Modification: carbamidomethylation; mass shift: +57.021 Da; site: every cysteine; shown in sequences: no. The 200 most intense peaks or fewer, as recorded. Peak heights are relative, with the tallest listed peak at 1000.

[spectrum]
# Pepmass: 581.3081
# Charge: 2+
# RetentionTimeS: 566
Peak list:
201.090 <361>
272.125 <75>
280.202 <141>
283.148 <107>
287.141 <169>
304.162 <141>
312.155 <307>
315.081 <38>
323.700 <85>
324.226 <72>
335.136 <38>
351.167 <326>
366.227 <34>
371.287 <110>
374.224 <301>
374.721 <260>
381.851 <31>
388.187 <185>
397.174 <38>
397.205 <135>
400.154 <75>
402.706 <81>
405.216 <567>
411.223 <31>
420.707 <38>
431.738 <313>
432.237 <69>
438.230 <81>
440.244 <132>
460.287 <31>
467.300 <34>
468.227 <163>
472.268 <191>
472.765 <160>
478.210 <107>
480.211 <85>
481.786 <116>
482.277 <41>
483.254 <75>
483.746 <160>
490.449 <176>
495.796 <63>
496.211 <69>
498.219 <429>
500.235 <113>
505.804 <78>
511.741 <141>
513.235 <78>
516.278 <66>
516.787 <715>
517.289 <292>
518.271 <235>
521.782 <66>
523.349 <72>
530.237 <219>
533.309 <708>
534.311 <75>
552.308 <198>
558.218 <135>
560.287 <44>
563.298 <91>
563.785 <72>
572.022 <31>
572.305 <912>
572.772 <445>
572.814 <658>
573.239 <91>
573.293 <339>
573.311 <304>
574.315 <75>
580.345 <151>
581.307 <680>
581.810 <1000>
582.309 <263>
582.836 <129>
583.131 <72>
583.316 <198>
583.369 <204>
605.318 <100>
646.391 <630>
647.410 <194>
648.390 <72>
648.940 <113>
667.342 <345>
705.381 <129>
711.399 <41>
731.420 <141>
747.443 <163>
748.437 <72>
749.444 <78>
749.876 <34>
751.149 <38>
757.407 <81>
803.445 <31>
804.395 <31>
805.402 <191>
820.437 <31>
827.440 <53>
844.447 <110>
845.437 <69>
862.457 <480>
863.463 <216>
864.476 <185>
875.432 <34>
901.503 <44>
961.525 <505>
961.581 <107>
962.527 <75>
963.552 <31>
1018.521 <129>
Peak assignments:
201.09,b2
287.14,y2-NH3
304.16,y2
323.70,y5 2+
374.22,y6 2+
388.19,y3-NH3
397.17,b4-H2O
405.22,y3
431.74,y7 2+
432.24,y7 2+ isotope
472.27,y8-H2O 2+
498.22,b5-H2O
516.28,y4-NH3
516.79,y9 2+
517.29,y9 2+ isotope
533.31,y4
534.31,y4 isotope
572.31,prec-H2O 2+
646.39,y5
747.44,y6
757.41,b7
844.45,y7-H2O
845.44,y7-NH3
862.46,y7
863.46,y7 isotope
961.53,y8
962.53,y8 isotope
Shortlist:
1. EAVDTLKTER (almost certain)
PTMs: none | Elemental formula: C48H84N14O19 | Intensity explained: 40% | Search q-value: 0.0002 | Stretches of unproven order: E9-R10

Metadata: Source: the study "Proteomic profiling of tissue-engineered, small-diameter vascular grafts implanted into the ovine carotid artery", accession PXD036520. The biological source of the sample is Ovis aries. Protease used: trypsin. The mass spectrometer used for acquisition was timsTOF Pro.